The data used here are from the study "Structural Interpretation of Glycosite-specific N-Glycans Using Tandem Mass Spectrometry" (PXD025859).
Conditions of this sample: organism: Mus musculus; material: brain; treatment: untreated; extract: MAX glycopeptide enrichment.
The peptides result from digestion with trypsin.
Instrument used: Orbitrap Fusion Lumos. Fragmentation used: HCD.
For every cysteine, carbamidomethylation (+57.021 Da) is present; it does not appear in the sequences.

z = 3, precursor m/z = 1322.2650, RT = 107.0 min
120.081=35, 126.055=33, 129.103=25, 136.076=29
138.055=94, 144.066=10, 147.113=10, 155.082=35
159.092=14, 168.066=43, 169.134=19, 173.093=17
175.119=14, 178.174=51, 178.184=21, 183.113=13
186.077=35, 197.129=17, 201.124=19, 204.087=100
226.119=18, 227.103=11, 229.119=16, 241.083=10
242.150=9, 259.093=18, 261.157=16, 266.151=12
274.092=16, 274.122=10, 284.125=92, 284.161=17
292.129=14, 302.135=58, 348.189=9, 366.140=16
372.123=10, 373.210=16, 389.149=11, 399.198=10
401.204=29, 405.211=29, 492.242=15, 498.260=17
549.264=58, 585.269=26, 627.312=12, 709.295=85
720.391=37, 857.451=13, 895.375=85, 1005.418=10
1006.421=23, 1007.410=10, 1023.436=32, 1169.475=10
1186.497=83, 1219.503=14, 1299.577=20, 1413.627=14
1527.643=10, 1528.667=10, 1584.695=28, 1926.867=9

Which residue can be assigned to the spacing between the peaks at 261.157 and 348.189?
The peaks are 87.032 apart, matching serine (S) with residue mass 87.032.

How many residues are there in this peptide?
Its length is 35 residues.

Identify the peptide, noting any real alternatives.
{"ATEVPVSWDSFNNGDCFILDLGNNIYQWCGSGSNK": "confident"}

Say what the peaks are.
120.081: F immonium, 129.103: y1-H2O, 136.076: Y immonium, 147.113: y1, 155.082: b2-H2O, 159.092: W immonium, 169.134: internal-VP-CO, 173.093: b2, 197.129: internal-VP, 201.124: internal-EV-CO, 229.119: internal-EV, 261.157: y2, 266.151: internal-PVS-H2O, 274.122: internal-SW, 284.125: b3-H2O, 284.161: internal-PVS, 292.129: internal-YQ, 302.135: b3, 348.189: y3, 373.210: a4, 389.149: internal-SWD, 399.198: internal-LGNN, 401.204: b4, 405.211: y4, 492.242: y5, 498.260: b5, 549.264: y6, 585.269: internal-PVSWD, 709.295: y7, 895.375: y8, 1005.418: y9-H2O, 1023.436: y9, 1169.475: y10-NH3, 1186.497: y10, 1299.577: y11, 1413.627: y12, 1584.695: y14

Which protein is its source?
Gelsolin (Gsn, P13020, Mus musculus), residues 198 to 232.

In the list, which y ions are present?
y1, y2, y3, y4, y5, y6, y7, y8, y9, y10, y11, y12 and y14.

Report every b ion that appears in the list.
b2, b3, b4 and b5.